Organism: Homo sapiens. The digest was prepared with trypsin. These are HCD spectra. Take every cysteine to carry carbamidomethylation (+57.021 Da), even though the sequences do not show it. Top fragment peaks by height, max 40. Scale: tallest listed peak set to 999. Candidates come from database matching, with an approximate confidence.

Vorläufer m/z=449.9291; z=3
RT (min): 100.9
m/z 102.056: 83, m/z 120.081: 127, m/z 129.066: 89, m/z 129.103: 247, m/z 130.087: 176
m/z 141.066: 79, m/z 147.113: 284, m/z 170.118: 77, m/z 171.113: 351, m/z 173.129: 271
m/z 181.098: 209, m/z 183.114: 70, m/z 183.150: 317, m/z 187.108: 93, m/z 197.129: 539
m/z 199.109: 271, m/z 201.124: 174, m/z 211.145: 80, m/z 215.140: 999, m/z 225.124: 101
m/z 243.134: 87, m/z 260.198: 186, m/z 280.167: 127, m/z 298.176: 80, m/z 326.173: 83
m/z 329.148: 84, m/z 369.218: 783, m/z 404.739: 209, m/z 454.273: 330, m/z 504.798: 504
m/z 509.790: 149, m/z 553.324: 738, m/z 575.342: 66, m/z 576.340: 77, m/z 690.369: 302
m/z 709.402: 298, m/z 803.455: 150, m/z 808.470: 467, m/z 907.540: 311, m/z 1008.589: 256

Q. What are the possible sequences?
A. ELPTVVFRASTK [99%]

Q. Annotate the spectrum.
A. 102.056 (a1) | 120.081 (F immonium) | 129.103 (y1-H2O) | 130.087 (y1-NH3) | 147.113 (y1) | 171.113 (int. PT-CO) | 173.129 (int. TV-CO) | 181.098 (int. PT-H2O) | 183.114 (int. TV-H2O) | 183.150 (int. LP-CO) | 199.109 (int. PT) | 201.124 (int. TV) | 211.145 (int. LP) | 215.140 (a2) | 225.124 (b2-H2O) | 243.134 (b2) | 280.167 (int. PTV-H2O) | 298.176 (int. PTV) | 369.218 (y10+++) | 404.739 (y7++) | 454.273 (y8++) | 504.798 (y9++) | 553.324 (y10++) | 709.402 (y6) | 808.470 (y7) | 907.540 (y8) | 1008.589 (y9)